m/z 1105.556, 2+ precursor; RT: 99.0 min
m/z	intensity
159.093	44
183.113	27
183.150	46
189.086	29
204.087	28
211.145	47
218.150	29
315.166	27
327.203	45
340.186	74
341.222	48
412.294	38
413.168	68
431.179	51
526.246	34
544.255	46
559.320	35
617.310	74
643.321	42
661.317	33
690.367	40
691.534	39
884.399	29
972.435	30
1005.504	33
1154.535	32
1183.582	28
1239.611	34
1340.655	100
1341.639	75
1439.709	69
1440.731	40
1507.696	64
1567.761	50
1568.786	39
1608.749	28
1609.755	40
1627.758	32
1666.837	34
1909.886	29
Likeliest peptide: LDDSIVQVTSFSEVMNALNK
Match confidence: probable
PTMs: none
Chemical formula: C95H156N24O34S
Theoretical neutral mass: 2209.0936 Da
Matched intensity: 39%
Bonds covered: 9 of 19
From protein: Proline--tRNA ligase (proRS, Q8I5R7)
Location: 652-671
Organism: Plasmodium falciparum
Peak assignments: 327.203: int. VQV, 413.168: b4-H2O, 431.179: b4, 526.246: b5-H2O, 544.255: b5, 559.320: y5, 643.321: b6, 690.367: y6, 1005.504: y9, 1239.611: y11, 1340.655: y12, 1439.709: y13, 1567.761: y14, 1666.837: y15

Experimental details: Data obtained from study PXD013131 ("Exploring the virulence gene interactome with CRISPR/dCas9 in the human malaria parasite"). In terms of species, the sample is from Plasmodium falciparum 3D7. Conditions of this sample: strain: 3D7. The protease used was trypsin. Acquisition: HCD on Q Exactive HF-X.